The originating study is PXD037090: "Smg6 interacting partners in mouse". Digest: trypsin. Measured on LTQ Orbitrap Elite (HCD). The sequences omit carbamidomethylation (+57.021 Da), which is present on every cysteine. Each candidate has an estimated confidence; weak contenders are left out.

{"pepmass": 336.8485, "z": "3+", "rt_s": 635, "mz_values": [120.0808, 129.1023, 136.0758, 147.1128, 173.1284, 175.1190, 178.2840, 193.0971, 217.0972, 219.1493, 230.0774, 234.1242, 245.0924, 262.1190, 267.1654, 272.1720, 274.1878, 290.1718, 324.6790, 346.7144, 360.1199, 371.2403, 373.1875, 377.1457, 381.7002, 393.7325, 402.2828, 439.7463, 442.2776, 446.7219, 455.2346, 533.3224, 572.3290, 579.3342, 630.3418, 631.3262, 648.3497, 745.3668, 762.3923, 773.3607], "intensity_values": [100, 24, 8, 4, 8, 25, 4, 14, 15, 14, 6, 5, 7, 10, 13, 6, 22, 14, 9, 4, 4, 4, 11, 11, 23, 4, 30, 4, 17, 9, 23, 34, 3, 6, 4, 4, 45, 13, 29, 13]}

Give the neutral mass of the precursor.
A neutral mass of 1007.524 Da follows from (m/z − 1.00728) × 3.

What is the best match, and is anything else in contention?
1. VFNDMKVR [firm, 99%]

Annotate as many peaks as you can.
120.0808 → immonium F
175.1190 → y1
219.1493 → a2
230.0774 → int. ND
234.1242 → int. FN-28
262.1190 → int. FN
267.1654 → y4^2
274.1878 → y2
324.6790 → y5^2
373.1875 → y6-17^2
377.1457 → int. FND
381.7002 → y6^2
402.2828 → y3
446.7219 → y7-17^2
455.2346 → y7^2
533.3224 → y4
630.3418 → y5-18
631.3262 → y5-17
648.3497 → y5
745.3668 → y6-17
762.3923 → y6

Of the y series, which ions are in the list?
y1, y2, y3, y4, y5, y6 and y7.